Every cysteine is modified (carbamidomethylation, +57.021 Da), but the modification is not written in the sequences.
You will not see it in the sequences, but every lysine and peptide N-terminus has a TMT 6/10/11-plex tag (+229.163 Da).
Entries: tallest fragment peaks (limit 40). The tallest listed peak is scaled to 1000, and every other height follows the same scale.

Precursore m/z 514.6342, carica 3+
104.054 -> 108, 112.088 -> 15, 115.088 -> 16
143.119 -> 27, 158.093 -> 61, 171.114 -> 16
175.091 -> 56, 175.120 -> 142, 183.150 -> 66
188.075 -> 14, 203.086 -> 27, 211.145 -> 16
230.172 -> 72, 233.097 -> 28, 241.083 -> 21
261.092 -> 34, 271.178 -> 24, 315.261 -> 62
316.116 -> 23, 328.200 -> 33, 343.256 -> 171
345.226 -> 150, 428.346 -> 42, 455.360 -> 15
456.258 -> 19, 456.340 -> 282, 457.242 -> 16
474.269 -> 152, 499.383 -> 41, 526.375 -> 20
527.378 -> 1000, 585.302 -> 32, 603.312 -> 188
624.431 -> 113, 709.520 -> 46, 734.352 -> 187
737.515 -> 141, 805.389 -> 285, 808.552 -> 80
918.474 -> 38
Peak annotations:
* 175.120 = y1
* 345.226 = y3
* 474.269 = y4
* 603.312 = y5
* 734.352 = y6
* 805.389 = y7
* 918.474 = y8
* 343.256 = b1
* 456.340 = b2
* 527.378 = b3
* 624.431 = b4
* 737.515 = b5
* 808.552 = b6
* 158.093 = y1-NH3
* 271.178 = y2-NH3
* 328.200 = y3-NH3
* 456.258 = y4-H2O
* 457.242 = y4-NH3
* 585.302 = y5-H2O
* 315.261 = a1
* 428.346 = a2
* 499.383 = a3
* 709.520 = a5
* 143.119 = GL-CO internal
* 171.114 = GL internal
* 175.091 = AM-CO internal
* 183.150 = PI-CO internal
* 203.086 = AM internal
* 211.145 = PI internal
* 233.097 = ME-CO internal
* 261.092 = ME internal
* 316.116 = EEG internal
* 104.054 = imm M
* 112.088 = imm R-NH3
* 230.172 = cleaved tag
Candidate sequences:
1. LIAPIAMEEGLR (prob. 99%)
Error: -2.7 ppm
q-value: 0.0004
Protein match: Elongation factor Tu (tuf1, Q0K5Z9)
Position in protein: 365-376
Species: Cupriavidus necator
Neutral mass: 1540.881 Da
Residues the ladder does not order: G10-L11

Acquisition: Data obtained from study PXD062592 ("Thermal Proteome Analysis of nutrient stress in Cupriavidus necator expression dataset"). The sample was obtained from Cupriavidus necator H16. Experimental condition: strain: H16; material: cells. Enzymatic digestion was performed using trypsin. The peptides were measured on Q Exactive. Fragment m/z values are singly charged equivalents where a charge could be assigned, and as recorded otherwise.